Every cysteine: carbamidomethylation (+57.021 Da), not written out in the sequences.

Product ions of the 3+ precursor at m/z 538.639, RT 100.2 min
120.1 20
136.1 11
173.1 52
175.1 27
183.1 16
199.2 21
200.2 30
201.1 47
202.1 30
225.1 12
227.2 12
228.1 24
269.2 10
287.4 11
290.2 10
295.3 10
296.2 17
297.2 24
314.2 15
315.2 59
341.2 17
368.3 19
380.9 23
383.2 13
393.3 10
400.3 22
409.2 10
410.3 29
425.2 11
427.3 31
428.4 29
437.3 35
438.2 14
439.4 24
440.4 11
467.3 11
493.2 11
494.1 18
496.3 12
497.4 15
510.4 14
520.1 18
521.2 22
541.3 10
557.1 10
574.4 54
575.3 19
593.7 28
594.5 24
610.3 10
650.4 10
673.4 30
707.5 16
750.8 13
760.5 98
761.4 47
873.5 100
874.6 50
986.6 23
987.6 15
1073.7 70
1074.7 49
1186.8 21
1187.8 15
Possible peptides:
1. LSNLLSILSVFHDR - high, 99%
Mods: none | Monoisotopic mass: 1612.8937 Da | Bond coverage: 12 of 13 | Protein: Kinesin motor domain-containing protein (TGME49_267370, S8EYX5) | Location: 528-541 | Taxon: Toxoplasma gondii | Neutral mass: 1612.895 Da | Stretches of unproven order: L1-S2
Annotation: 120.1 (imm F), 173.1 (a2), 175.1 (y1), 183.1 (b2-H2O), 201.1 (b2), 290.2 (y2), 297.2 (b3-H2O), 315.2 (b3), 380.9 (y6++), 400.3 (a4), 409.2 (y3-H2O), 410.3 (b4-H2O or y3-NH3), 427.3 (y3), 437.3 (y7++), 494.1 (y8++), 521.2 (b10++), 541.3 (b5), 574.4 (y4), 575.3 (y4 isotope), 610.3 (b6-H2O), 650.4 (y11++), 673.4 (y5), 707.5 (y12++), 760.5 (y6), 761.4 (y6 isotope), 873.5 (y7), 874.6 (y7 isotope), 986.6 (y8), 987.6 (y8 isotope), 1073.7 (y9), 1074.7 (y9 isotope), 1186.8 (y10)

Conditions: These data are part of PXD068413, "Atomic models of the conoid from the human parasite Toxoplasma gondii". Taxonomy: Toxoplasma gondii. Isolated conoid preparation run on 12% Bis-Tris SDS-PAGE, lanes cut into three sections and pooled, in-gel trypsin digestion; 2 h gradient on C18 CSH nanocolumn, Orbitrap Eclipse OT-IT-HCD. Proteins were digested with trypsin. The mass spectrometer used for acquisition was Orbitrap Eclipse. Fragment m/z values are accurate only to about 0.5.